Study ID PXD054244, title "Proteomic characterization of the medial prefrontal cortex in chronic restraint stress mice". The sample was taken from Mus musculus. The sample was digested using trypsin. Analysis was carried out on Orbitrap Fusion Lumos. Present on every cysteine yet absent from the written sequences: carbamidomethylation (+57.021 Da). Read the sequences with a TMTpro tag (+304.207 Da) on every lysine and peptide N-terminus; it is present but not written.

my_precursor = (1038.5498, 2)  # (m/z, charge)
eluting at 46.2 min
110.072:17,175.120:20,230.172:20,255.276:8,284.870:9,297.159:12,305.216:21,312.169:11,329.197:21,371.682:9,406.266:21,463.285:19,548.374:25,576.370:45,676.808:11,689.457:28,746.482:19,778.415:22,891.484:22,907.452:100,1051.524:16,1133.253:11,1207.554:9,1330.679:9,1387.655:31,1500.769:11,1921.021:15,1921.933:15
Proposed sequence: TGLLGPGPGDGCFTLPGR
Match confidence: high, 90%
Runners-up: none in contention
Mods: only the fixed ones
Calculated mass: 2075.0795 Da
Bonds covered: 8 of 17
Order not fixed by the main ion series: P6-D10, G11-L15, P16-G17
Assigned peaks: 175.120 = y1; 305.216 = tag ion; 312.169 = y3-NH3; 329.197 = y3; 406.266 = b1; 463.285 = b2; 548.374 = a3; 576.370 = b3; 689.457 = b4; 746.482 = b5; 907.452 = y8; 1387.655 = y14